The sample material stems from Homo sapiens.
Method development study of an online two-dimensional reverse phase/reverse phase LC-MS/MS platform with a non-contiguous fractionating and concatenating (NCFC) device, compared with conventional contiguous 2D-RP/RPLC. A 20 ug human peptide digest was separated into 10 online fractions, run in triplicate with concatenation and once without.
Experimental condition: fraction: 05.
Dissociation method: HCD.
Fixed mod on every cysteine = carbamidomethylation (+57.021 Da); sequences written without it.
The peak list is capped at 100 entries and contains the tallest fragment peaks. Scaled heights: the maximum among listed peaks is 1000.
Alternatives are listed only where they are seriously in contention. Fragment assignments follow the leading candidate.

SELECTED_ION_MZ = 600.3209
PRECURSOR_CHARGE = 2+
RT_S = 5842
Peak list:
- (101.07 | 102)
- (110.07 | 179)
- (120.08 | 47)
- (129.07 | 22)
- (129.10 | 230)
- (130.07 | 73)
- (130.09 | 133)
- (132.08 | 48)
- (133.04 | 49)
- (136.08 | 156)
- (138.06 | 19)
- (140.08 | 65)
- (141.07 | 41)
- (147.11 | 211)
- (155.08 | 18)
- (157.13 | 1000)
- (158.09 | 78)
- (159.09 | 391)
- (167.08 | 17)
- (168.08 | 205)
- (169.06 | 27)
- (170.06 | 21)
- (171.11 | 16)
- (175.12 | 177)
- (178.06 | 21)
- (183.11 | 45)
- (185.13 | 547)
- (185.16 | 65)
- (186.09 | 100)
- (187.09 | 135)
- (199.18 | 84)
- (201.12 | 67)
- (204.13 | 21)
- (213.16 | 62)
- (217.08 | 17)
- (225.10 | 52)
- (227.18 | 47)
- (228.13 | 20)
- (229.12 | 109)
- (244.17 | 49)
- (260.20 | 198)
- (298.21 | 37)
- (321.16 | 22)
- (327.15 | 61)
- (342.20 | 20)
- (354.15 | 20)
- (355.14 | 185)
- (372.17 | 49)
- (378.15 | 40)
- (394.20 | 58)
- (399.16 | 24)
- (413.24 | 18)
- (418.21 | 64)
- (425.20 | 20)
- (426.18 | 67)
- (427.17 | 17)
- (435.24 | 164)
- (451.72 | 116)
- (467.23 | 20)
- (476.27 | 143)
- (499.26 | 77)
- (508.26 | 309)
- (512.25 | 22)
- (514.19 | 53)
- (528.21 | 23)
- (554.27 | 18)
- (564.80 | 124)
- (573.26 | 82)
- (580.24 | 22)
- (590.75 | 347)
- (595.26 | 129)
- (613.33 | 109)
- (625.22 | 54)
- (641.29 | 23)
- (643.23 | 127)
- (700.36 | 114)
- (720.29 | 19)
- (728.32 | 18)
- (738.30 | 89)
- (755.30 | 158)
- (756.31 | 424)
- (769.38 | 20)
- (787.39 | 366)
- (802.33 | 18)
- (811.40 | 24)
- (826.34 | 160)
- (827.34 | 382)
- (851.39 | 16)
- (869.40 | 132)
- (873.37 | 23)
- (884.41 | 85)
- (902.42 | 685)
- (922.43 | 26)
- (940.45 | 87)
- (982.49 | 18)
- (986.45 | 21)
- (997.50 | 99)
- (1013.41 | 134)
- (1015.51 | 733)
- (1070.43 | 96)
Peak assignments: 147.11: y1, 260.20: y2, 476.27: y4, 613.33: y5, 787.39: y7, 394.20: y7 2+, 902.42: y8, 451.72: y8 2+, 1015.51: y9, 508.26: y9 2+, 564.80: y10 2+, 185.13: b2, 298.21: b3, 413.24: b4, 811.40: b8, 940.45: b9, 129.10: y1-H2O, 130.09: y1-NH3, 769.38: y7-H2O, 884.41: y8-H2O, 997.50: y9-H2O, 922.43: b9-H2O, 157.13: a2, 199.18: internal-LL-CO, 201.12: internal-LD-CO, 217.08: internal-SE, 225.10: internal-SH, 227.18: internal-LL, 229.12: internal-LD, 342.20: internal-LLD, 399.16: internal-SSHS, 467.23: internal-HSEL, 110.07: immonium H
Leading candidate: ALLDSSHSELK 99%
Molecular formula: C51H86N14O19
Calculated monoisotopic mass: 1198.6194 Da
Mass error: +6.6 ppm
Observed mass: 1198.627 Da